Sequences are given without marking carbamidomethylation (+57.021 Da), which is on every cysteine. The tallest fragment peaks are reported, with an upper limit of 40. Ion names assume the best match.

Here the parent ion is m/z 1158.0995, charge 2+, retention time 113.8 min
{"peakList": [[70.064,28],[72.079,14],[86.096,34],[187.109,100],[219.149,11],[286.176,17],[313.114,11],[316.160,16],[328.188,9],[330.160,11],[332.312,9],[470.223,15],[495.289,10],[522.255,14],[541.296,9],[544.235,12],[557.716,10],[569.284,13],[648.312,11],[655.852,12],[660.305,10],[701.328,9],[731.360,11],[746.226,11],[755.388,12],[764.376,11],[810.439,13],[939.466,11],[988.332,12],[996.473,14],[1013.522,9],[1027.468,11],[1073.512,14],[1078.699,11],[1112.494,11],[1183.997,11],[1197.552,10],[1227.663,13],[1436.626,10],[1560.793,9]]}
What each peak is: imm(P) = 70.064, imm(V) = 72.079, imm(L/I) = 86.096, y(2) = 187.109, y(3) = 286.176, b(5) = 495.289, b(12)-18(2+) = 655.852, y(8) = 755.388, b(8) = 810.439, b(11) = 1227.663, b(14) = 1560.793
Peptide: GPLNIDSIFVK(+43.01)TTMGPSVEVPA (40%)

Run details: Derived from Haloferax mediterranei ATCC 33500. Recorded for this sample: strain: R-4 (ATCC 33500); material: membrane fraction (detergent micelles); genotype: wild type; treatment: anaerobic with 50 mM nitrate (denitrifying); time: 6 days anaerobic incubation; medium: 20% salt water with 0.5% yeast extract; extract: Triton X-100 solubilised membrane proteins; method: reversed-phase peptide LC, positive ESI QTOF, Auto MS/MS. Digestion enzyme: trypsin. Precursor fragmentation: CID.